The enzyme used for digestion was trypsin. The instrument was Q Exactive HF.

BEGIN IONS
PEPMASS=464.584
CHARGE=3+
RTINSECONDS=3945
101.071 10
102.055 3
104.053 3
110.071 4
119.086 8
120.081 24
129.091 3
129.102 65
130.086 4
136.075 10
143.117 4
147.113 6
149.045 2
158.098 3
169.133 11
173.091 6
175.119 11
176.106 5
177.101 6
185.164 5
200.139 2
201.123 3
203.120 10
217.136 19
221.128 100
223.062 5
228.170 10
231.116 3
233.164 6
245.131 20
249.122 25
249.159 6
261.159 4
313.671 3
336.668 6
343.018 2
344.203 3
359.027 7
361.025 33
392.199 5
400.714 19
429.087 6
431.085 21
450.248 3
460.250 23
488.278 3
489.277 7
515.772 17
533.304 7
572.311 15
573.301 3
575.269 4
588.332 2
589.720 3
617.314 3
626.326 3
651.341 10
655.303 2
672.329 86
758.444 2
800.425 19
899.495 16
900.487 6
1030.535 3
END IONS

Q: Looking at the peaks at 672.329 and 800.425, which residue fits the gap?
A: With a residue mass of 128.095, lysine (K) matches the gap of 128.096.

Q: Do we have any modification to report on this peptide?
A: None to report.

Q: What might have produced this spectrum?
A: TFIMVKPDGVER (almost certain, 99%)

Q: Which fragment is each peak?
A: 221.13 (a2) | 672.33 (y6) | 249.12 (b2) | 120.08 (immonium F) | 460.25 (y4) | 245.13 (IM internal) | 400.71 (y7^2+) | 217.14 (IM-CO internal) | 800.43 (y7) | 515.77 (y9^2+) | 899.50 (y8) | 572.31 (y10^2+) | 175.12 (y1) | 228.17 (VK internal) | 336.67 (y6^2+) | 233.16 (FI-CO internal) | 392.20 (y7-NH3^2+) | 575.27 (y5) | 261.16 (FI internal) | 450.25 (y8^2+) | 104.05 (immonium M) | 1030.54 (y9) | 102.06 (immonium E) | 231.12 (b2-H2O) | 655.30 (y6-NH3)

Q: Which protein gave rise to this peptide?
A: Nucleoside diphosphate kinase (ndk, A0ABM5LXW5), residues 4 to 15.

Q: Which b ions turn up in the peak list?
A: b2.

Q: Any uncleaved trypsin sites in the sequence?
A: Zero missed sites.

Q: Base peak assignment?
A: The peak at m/z 221.128 is the ion a2, which here means the first 2 residues (TF), charge 1+, minus CO.